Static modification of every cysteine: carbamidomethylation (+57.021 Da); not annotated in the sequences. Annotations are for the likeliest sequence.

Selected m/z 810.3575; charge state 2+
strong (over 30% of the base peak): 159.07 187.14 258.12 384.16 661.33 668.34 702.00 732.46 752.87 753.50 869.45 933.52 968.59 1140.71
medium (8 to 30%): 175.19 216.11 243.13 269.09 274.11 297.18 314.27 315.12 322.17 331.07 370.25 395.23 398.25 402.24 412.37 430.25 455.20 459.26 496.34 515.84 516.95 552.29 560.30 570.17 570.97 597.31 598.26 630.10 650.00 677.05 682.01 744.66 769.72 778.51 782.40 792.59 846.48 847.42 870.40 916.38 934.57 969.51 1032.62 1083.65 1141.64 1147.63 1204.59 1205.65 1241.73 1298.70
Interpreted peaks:
| m/z | ion |
|---|---|
| 175.19 | y1 |
| 322.17 | y2 |
| 459.26 | y3 |
| 560.30 | y4 |
| 661.33 | y5 |
| 732.46 | y6 |
| 846.48 | y7 |
| 933.52 | y8 |
| 1032.62 | y9 |
| 1147.63 | y10 |
| 1204.59 | y11 |
| 682.01 | y13++ |
| 187.14 | b2 |
| 258.12 | b3 |
| 315.12 | b4 |
| 1298.70 | b14 |
| 650.00 | b14++ |
| 297.18 | b4-H2O |
| 398.25 | b5-H2O |
| 455.20 | b6-H2O |
| 570.17 | b7-H2O |
| 159.07 | a2 |
| 847.42 | y7 isotope |
| 934.57 | y8 isotope |
| 1205.65 | y11 isotope |
ID: GEAGTGDVSNATTHM[+15.9949]R
Probability correct: 0.99
Runners-up: none close
PTMs: oxidation on M15
Mass error: -0.1 ppm
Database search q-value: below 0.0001
Source protein: Pyridoxal 5'-phosphate synthase subunit PdxS (pdxS, A0QWG8)
Location: 159-174
Protein's organism: Mycolicibacterium smegmatis
Precursor neutral mass: 1618.700 Da
Order taken from the database: G1-E2

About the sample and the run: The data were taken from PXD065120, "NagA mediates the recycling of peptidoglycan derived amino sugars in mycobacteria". Derived from Mycolicibacterium smegmatis. Conditions of this sample: material: whole cells; medium: Middlebrook 7H9; time: mid-exponential phase (OD600 0.8); genotype: wild type. Digestion was done with trypsin. Analysis was carried out on Orbitrap Fusion. Expect fragment mass errors of up to 0.5 m/z.